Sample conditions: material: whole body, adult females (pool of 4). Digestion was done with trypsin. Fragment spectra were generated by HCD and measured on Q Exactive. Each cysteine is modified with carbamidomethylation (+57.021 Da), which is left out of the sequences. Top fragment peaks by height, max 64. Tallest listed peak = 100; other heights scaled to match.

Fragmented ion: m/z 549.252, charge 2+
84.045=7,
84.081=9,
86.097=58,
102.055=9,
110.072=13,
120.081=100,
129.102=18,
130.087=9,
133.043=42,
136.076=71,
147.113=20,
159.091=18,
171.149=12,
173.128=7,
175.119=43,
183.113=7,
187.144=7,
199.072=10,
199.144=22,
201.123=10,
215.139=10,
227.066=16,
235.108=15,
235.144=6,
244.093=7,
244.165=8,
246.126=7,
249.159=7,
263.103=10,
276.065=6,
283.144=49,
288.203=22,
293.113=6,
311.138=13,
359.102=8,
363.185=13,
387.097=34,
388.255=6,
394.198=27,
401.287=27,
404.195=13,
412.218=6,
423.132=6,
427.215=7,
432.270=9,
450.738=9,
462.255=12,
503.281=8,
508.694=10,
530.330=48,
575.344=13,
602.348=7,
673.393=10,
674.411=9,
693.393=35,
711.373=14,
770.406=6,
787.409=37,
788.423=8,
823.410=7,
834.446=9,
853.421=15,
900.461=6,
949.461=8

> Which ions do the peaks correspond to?
175.119 is y1 +R | 288.203 is y2 +I | 401.287 is y3 +I | 530.330 is y4 +E | 693.393 is y5 +Y | 853.421 is y6 +C | 427.215 is y6^2 | 227.066 is b2-H2O | 387.097 is b3-H2O | 102.055 is a1 | 84.045 is imm. E-H2O | 86.097 is imm. L/I | 133.043 is imm. C(cam) | 136.076 is imm. Y

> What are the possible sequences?
EDCYEIIR (confidence 99%)

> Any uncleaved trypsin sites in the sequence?
No site was missed.

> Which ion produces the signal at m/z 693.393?
The peak at m/z 693.393 is the ion y5, which here means the last 5 residues (YEIIR), charge 1+.

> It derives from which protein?
CHK kinase-like domain-containing protein (PSYICH_LOCUS702, A0A9P0G2R1), residues 167 to 174; it is shared, with other genes numbering 1.

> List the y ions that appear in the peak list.
y1, y2, y3, y4, y5 and y6.